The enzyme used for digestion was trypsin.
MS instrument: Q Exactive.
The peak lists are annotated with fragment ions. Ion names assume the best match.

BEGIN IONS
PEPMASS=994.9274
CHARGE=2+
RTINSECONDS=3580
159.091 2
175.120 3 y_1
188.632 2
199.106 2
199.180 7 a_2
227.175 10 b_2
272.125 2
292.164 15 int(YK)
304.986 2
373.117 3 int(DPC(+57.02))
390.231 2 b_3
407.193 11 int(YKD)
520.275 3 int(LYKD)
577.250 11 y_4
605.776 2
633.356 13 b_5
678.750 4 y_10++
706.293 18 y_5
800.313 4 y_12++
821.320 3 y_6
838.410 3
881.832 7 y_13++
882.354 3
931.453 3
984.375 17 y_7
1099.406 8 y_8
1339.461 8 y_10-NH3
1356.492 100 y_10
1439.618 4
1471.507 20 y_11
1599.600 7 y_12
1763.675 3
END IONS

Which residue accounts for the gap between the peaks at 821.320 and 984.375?
Taking the difference yields 163.055, in agreement with tyrosine (Y), residue mass 163.063.

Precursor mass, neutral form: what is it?
1987.840 Da, found by subtracting 1.00728 from the m/z and multiplying the difference by 2.

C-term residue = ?
Arginine, symbol R.

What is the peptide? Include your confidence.
ILYKDPC(+57.02)DYDENQC(+57.02)R (0.99)